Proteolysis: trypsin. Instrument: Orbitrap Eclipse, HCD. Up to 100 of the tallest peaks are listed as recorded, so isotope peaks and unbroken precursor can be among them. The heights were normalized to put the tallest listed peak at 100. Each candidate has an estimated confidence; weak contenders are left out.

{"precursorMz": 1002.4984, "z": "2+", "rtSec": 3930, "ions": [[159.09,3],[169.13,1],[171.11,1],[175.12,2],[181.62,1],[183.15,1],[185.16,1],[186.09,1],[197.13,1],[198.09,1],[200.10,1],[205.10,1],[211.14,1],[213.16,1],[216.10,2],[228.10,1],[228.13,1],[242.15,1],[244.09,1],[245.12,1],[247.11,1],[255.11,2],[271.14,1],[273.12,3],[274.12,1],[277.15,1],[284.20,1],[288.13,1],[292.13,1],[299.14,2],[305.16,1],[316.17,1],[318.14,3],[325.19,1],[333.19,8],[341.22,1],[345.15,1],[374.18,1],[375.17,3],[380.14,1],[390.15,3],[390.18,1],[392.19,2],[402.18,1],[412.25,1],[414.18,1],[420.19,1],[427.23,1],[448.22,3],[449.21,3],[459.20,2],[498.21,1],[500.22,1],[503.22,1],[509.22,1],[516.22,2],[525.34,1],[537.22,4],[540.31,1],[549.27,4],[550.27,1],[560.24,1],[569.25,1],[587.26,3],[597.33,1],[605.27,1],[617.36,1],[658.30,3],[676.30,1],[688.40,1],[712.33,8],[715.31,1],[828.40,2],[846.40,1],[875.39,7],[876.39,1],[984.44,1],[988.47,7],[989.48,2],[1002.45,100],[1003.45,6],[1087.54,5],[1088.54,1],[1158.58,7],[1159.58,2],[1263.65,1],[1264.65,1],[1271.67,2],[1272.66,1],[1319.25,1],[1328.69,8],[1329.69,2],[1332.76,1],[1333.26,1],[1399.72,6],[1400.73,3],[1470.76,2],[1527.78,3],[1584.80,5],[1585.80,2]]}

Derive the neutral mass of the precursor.
(m/z − 1.00728) × 2 = 2002.982 Da.

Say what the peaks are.
333.19 -> y2+ +WK | 448.22 -> y3+ +D | 549.27 -> y4+ +T | 712.33 -> y5+ +Y | 875.39 -> y6+ +Y | 988.47 -> y7+ +L | 1087.54 -> y8+ +V | 1158.58 -> y9+ +A | 1271.67 -> y10+ +L | 1328.69 -> y11+ +G | 1399.72 -> y12+ +A | 1470.76 -> y13+ +A | 1527.78 -> y14+ +G | 1584.80 -> y15+ +G | 216.10 -> b3+ +SGA | 273.12 -> b4+ +G | 420.19 -> b5+ +F | 605.27 -> b8+ +GGA | 676.30 -> b9+ +A | 846.40 -> b11+ +GL | 316.17 -> y2-NH3+ | 198.09 -> b3-H2O+ | 255.11 -> b4-H2O+ | 402.18 -> b5-H2O+ | 459.20 -> b6-H2O+ | 516.22 -> b7-H2O+ | 587.26 -> b8-H2O+ | 658.30 -> b9-H2O+ | 715.31 -> b10-H2O+ | 828.40 -> b11-H2O+ | 245.12 -> a4+ | 392.19 -> a5+ | 171.11 -> internal GL | 185.16 -> internal VL-CO | 186.09 -> internal GAG | 200.10 -> internal GAA | 205.10 -> internal GF | 213.16 -> internal VL | 242.15 -> internal AGL | 277.15 -> internal LY | 284.20 -> internal LAV | 341.22 -> internal GLAV | 380.14 -> internal YTD | 159.09 -> imm(W) | 274.12 -> b4+ 13C | 550.27 -> y4+ 13C | 876.39 -> y6+ 13C | 989.48 -> y7+ 13C | 1088.54 -> y8+ 13C | 1159.58 -> y9+ 13C | 1272.66 -> y10+ 13C | 1329.69 -> y11+ 13C | 1400.73 -> y12+ 13C | 1585.80 -> y15+ 13C

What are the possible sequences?
SGAGFGGAAGLAVLYYTDWK - 99%